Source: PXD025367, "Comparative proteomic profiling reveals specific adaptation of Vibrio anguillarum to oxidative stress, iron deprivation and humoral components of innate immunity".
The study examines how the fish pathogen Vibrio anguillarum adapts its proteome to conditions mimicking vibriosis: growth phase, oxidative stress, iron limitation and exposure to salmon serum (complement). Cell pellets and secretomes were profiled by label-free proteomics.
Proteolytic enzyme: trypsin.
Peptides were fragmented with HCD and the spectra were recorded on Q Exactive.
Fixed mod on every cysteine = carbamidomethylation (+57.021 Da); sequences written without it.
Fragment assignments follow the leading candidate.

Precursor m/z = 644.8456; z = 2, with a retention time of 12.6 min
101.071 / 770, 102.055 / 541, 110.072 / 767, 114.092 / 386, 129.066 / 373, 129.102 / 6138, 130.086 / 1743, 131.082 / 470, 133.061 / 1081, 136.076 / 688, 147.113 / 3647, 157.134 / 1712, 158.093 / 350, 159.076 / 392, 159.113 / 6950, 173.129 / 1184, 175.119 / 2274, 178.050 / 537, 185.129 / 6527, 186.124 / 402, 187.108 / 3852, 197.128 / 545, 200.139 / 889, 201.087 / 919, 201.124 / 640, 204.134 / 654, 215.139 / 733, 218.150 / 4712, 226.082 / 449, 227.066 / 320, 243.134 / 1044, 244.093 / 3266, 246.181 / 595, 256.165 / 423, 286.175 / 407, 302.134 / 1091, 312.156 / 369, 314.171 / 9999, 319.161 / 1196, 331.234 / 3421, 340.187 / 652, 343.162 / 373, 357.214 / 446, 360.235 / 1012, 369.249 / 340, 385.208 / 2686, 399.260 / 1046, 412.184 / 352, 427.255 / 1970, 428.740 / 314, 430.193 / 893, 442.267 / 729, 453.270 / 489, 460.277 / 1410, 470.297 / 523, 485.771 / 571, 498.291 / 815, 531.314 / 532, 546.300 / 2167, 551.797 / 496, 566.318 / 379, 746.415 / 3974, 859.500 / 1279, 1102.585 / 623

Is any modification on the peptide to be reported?
No.

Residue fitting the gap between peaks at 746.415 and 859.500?
That is a gap of 113.085, so it matches leucine or isoleucine (L/I) (residue mass 113.084).

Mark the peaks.
  175.119 y1
  360.235 y3
  546.300 y5
  746.415 y7
  859.500 y8
  1102.585 y10
  551.797 y10^2
  187.108 b2
  302.134 b3
  430.193 b4
  158.093 y1-17
  485.771 y9-17^2
  412.184 b4-18
  159.113 a2
  226.082 int GEG-18
  244.093 int GEG
  343.162 int VDQ
  442.267 int QITV
  101.071 Q immonium
  102.055 E immonium

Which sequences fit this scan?
SVDQITVGEGKR (0.99)

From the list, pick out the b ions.
b2, b3 and b4.

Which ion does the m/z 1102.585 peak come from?
For m/z 1102.585, the assignment is y10: the last 10 residues (DQITVGEGKR), charge 1+.